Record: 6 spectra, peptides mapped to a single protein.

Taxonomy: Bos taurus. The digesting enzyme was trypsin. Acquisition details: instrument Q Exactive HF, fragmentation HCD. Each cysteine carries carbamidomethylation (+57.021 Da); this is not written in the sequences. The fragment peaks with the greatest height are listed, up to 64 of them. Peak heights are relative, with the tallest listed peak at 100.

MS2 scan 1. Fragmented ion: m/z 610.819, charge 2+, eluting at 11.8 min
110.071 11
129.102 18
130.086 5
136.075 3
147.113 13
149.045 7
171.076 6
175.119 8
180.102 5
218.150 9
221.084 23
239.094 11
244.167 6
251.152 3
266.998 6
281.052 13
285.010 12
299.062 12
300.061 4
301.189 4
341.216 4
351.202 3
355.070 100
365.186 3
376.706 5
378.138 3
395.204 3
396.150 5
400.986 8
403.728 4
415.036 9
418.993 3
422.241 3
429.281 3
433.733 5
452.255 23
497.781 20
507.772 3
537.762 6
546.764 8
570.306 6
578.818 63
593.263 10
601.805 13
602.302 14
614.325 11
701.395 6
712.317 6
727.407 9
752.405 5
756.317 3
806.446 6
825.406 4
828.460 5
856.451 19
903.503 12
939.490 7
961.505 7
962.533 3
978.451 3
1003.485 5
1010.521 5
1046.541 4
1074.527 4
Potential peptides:
#1 RLQSEIEM[Oxidation]AK: 0.99
Assignments:
y1-H2O: 129.102
y1-NH3: 130.086
y1: 147.113
y2: 218.150
y3-CH4SO: 301.189
y3: 365.186
b9++: 537.762
precursor-CH4SO++: 578.818
precursor-NH3++: 602.302
b5: 614.325
b6: 727.407
a7: 828.460
b7: 856.451
b8-CH4SO: 939.490
b8: 1003.485
b9-CH4SO: 1010.521
b9: 1074.527

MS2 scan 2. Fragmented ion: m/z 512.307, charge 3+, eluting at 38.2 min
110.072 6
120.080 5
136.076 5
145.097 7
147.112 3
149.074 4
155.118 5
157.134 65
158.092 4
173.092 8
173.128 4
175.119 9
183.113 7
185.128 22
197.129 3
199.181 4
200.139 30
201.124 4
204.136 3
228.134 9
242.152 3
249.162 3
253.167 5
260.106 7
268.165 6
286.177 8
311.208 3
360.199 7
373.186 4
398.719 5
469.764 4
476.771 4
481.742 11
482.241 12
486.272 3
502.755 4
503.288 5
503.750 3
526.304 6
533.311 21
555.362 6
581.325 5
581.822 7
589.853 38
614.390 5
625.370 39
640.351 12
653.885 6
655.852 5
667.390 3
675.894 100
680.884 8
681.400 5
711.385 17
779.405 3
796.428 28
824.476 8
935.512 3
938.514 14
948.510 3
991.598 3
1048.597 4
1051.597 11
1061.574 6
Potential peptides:
#1 AITAILRPPLEQGR: 0.99
Assignments:
internal TA-CO: 145.097
a2: 157.134
y1-NH3: 158.092
internal TA: 173.092
y1: 175.119
b2: 185.128
b3-H2O: 268.165
b3: 286.177
y3: 360.199
y7++: 398.719
y8++: 476.771
y9++: 533.311
y10++: 589.853
y11++: 625.370
y12++: 675.894
y7-NH3: 779.405
y7: 796.428
y8-NH3: 935.512
y9-NH3: 1048.597
Likely interfering peptide: NLMQLNLAHNTLR, charge 3, m/z 513.28; its peaks: b2 228.134, y5 640.351, y6 711.385, y7 824.476, y8 938.514, y9 1051.597

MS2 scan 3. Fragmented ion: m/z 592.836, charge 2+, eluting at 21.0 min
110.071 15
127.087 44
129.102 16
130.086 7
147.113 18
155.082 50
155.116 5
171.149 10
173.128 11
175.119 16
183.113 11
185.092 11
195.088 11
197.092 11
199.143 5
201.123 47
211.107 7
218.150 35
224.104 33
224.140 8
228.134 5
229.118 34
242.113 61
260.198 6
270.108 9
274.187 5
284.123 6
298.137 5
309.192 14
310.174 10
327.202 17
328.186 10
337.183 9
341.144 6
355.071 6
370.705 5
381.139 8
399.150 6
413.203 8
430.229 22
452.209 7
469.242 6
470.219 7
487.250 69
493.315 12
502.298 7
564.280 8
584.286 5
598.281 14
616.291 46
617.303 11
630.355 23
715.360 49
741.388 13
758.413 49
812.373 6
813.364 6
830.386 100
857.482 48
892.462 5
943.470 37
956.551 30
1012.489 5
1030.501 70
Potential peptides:
#1 EVVVQQEVVR: 0.99
Assignments:
y1: 175.119
a2: 201.123
b2-H2O: 211.107
b2: 229.118
y2: 274.187
b3-H2O: 310.174
internal VVQ: 327.202
b3: 328.186
y6-H2O++: 370.705
y4: 502.298
y5: 630.355
y6-NH3: 741.388
y6: 758.413
y7: 857.482
y8: 956.551
Likely interfering peptide: GPSLDVEGPDAK, charge 2, m/z 592.79; its peaks: y1 147.113, b2 155.082, y2 218.150, b3 242.113, y4 430.229, y5 487.250, y6 616.291, y7 715.360, y8 830.386, y9 943.470, y10 1030.501

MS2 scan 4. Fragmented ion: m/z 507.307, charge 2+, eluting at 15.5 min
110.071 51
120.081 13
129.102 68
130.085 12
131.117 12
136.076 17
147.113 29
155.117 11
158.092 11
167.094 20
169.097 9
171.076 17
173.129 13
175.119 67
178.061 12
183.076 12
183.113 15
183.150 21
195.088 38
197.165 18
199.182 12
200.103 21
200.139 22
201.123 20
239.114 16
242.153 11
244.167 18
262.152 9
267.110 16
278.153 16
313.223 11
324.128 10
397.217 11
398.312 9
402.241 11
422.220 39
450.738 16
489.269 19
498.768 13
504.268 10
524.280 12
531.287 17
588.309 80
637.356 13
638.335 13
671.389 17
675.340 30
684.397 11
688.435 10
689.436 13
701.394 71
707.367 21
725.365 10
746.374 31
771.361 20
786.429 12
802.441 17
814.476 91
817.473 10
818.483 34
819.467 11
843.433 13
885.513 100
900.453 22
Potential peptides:
#1 KALLGEVQR: 0.99
Assignments:
y1-NH3: 158.092
y1: 175.119
b2-NH3: 183.113
b2: 200.139
b3: 313.223
y3: 402.241
y4: 531.287
y5: 588.309
y6: 701.394
y7: 814.476
y8: 885.513

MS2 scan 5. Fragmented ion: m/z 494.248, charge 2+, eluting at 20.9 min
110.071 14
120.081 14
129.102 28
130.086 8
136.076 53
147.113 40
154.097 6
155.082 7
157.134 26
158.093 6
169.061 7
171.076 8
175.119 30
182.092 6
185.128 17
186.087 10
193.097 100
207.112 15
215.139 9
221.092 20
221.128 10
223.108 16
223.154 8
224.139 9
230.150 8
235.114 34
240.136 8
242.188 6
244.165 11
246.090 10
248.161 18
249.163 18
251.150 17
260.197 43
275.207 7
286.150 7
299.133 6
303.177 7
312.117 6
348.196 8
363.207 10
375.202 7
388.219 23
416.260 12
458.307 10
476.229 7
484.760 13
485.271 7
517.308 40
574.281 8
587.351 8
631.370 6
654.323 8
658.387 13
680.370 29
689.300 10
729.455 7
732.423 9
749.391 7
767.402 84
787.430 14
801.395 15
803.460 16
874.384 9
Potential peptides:
#1 GYSYTLQR: 0.99
Assignments:
imm. Y: 136.076
y1-NH3: 158.093
y1: 175.119
a2: 193.097
b2: 221.092
y2-NH3: 286.150
y2: 303.177
y6-H2O++: 375.202
y3: 416.260
y4: 517.308
y5: 680.370
y6-H2O: 749.391
y6: 767.402
Likely interfering peptide: QAEAELGLR, charge 2, m/z 493.77; its peaks: y4 458.307, y5 587.351, y6 658.387, y7 787.430

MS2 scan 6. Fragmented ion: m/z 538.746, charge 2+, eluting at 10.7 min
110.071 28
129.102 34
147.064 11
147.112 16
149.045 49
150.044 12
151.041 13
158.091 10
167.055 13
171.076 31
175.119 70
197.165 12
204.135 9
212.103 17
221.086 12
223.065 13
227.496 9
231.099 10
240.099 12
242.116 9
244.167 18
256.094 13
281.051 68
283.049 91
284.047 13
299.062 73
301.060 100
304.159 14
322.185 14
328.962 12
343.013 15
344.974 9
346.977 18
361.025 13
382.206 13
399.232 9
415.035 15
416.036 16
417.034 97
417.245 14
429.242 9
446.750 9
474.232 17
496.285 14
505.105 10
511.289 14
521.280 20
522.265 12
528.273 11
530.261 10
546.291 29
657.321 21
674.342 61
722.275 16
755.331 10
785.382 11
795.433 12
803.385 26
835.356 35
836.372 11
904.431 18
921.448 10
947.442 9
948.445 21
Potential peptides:
#1 GDTEQEIER: 0.99
Assignments:
y1-NH3: 158.091
y1: 175.119
b3-H2O: 256.094
y2: 304.159
y3-H2O: 399.232
y3: 417.245
y4-H2O: 528.273
y4: 546.291
y5-NH3: 657.321
y5: 674.342
y6-H2O: 785.382
y6: 803.385
y7: 904.431

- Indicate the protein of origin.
  Periplakin (PPL, F1N2K8).